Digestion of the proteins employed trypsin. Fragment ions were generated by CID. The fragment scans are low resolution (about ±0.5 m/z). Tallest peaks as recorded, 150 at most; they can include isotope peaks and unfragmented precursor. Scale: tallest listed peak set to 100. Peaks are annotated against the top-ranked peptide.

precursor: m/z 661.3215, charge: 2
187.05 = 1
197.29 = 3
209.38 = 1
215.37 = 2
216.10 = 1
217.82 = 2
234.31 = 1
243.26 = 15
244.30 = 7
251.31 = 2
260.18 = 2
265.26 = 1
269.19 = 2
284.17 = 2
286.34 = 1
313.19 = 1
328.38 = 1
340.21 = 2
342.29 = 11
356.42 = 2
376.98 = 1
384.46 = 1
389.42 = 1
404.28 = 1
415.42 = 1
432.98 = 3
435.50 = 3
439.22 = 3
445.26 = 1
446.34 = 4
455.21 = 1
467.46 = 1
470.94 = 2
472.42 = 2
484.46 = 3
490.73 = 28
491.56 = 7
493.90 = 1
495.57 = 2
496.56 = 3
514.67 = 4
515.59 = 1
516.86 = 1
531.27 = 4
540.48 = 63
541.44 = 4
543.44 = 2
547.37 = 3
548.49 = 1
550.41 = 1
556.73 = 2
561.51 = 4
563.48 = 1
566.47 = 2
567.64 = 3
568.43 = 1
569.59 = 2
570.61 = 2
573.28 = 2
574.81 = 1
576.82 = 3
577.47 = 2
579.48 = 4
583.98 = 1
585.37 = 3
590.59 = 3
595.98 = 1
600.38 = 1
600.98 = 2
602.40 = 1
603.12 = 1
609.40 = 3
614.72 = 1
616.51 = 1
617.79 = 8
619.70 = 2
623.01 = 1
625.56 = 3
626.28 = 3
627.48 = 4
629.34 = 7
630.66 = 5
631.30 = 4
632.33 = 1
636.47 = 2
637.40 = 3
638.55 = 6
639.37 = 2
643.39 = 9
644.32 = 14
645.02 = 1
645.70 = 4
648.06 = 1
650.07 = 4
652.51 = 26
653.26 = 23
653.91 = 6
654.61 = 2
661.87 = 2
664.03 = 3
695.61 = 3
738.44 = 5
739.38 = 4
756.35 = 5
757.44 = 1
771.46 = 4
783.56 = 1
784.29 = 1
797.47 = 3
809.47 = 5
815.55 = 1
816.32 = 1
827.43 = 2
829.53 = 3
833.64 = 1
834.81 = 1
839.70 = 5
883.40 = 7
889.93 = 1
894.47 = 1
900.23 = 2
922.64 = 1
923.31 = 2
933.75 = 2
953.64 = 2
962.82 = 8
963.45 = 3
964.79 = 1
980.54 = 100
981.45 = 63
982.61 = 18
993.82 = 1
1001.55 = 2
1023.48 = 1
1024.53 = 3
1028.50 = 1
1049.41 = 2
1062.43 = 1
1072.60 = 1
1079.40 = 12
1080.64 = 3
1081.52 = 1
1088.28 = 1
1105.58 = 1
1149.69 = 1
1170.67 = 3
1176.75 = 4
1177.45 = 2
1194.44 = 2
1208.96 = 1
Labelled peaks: 883.40: y8; 980.54: y9 +P; 490.73: y9(2+); 1079.40: y10 +V; 243.26: b2 +IE; 342.29: b3 +V; 439.22: b4 +P; 627.48: b6 +TS; 756.35: b7 +E; 963.45: y9-NH3; 609.40: b6-H2O; 738.44: b7-H2O; 809.47: b8-H2O; 540.48: b5 or y10(2+); 652.51: p-H2O(2+); 757.44: b7 M+1; 981.45: y9 M+1
Interpretation: IEVPTSEANM[+15.9949]SK (99%)
Elemental formula: C54H92N14O22S | Precursor error: +4.0 ppm | Bonds covered: 5 of 11 | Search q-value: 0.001 | Organism: Butyrivibrio fibrisolvens | Neutral mass: 1320.628 Da | Order taken from the database: I1-E2, T5-S6, A8-K12